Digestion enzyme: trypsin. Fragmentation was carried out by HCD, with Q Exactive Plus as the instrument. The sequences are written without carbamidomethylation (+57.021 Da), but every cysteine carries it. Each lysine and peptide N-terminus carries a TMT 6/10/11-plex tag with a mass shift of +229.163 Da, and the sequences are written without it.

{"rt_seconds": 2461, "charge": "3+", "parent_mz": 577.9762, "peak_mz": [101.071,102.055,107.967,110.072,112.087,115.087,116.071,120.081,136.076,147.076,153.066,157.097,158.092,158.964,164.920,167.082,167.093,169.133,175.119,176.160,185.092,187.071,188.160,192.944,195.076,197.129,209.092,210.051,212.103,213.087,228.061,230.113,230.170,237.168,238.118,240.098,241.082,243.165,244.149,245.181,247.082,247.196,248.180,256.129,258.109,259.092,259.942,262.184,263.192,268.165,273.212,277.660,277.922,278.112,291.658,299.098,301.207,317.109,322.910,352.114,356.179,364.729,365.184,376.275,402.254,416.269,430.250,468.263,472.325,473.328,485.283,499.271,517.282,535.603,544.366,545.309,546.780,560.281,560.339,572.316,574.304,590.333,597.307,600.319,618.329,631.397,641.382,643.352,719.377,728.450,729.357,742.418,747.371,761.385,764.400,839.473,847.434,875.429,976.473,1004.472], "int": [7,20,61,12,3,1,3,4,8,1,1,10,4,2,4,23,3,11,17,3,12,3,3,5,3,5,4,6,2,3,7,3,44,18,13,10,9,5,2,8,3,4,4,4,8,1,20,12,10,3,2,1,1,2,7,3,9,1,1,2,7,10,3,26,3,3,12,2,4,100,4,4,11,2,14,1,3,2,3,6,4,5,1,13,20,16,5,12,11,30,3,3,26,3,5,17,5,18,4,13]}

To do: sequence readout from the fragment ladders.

Precursor at m/z 577.9762 and 3+, hence neutral mass 1730.907 Da.

Reading from the C-terminal end, the y series starts at water plus a proton (19.018):
y1 376.275: +357.257 = K(+229.16)
y2 473.328: +97.053 = P
y3 544.366: +71.038 = A
y4 631.397: +87.031 = S
y5 728.450: +97.053 = P
The whole peptide (MH+) lies 1003.46 above the last y ion, matching unidentified residues

Here is the b series, read from the N-terminus and starting from a proton (1.007):
b1 301.207: +300.200 = A with the terminal +229.16
b2 430.250: +129.043 = E
b3 517.282: +87.032 = S
b4 618.329: +101.047 = T
b5 747.371: +129.042 = E
b6 875.429: +128.058 = Q
b7 1004.472: +129.043 = E

Spectrum assigned to AESTEQEPSAPK (calc. 1730.909 Da).

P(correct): 99%
What each peak is: 473.328 [y(2)], 230.170 [tag ion], 728.450 [y(5)], 747.371 [b(5)], 376.275 [y(1)], 167.082 [PS-18 internal], 618.329 [b(4)], 102.055 [imm(E)], 875.429 [b(6)], 237.168 [y(2)^2], 631.397 [y(4)], 544.366 [y(3)], 600.319 [b(4)-18], 1004.472 [b(7)], 238.118 [PSA-18 internal], 430.250 [b(2)], 185.092 [PS internal], 719.377 [a(5)], 517.282 [b(3)], 240.098 [EQ-18 internal], 364.729 [y(5)^2], 157.097 [PS-28 internal], 301.207 [b(1)], 258.109 [EQ internal], 101.071 [imm(Q)], 590.333 [a(4)], 847.434 [a(6)], 256.129 [PSA internal], 976.473 [a(7)], 499.271 [b(3)-18], 402.254 [a(2)], 230.113 [EQ-28 internal], 729.357 [b(5)-18], 273.212 [a(1)]